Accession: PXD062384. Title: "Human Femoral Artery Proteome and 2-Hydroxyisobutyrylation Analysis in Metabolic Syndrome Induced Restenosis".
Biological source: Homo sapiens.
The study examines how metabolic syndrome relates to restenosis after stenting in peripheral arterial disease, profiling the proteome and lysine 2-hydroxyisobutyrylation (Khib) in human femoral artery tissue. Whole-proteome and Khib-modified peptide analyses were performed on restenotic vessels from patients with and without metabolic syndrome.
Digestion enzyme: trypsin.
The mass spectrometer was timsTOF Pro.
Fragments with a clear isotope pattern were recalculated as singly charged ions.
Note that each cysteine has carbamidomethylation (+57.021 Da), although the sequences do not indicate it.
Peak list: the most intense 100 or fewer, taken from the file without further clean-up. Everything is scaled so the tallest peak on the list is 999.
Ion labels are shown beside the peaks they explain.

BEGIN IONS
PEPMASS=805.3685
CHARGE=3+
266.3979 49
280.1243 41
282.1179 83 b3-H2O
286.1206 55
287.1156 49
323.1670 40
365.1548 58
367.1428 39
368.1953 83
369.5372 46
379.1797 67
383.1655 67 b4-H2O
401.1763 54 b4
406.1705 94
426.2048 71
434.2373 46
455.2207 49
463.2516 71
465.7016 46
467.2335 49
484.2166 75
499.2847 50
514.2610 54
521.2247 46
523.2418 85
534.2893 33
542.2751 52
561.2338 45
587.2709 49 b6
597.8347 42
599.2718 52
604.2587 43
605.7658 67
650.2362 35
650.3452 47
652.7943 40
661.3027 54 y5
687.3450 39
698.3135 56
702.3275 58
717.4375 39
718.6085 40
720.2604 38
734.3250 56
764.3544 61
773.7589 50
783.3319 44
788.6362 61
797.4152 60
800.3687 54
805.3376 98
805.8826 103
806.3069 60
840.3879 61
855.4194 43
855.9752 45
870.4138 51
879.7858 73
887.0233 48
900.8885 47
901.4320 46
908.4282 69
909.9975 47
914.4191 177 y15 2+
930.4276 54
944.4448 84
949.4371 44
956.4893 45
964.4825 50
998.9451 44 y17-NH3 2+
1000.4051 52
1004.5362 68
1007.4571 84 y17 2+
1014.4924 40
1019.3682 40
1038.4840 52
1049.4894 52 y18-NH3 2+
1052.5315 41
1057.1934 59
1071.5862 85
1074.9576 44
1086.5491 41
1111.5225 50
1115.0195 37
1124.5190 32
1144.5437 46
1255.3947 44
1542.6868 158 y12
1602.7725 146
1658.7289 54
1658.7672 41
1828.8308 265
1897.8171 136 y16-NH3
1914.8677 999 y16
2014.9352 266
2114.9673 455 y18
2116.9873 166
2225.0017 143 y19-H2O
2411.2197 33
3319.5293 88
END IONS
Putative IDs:
* NGQTVSGLDANWLEHMSDHFR	highly likely, 90%
Elemental formula: C103H152N32O34S; Precursor error: -1.4 ppm; Explained intensity: 33%; Cleavages seen: 6 of 20; Protein: Raftlin (RFTN1, Q14699); Protein positions: 307-327; Measured neutral mass: 2413.084 Da; Order not fixed by the main ion series: N1-Q3, G7-D9, A10-M16, S17-R21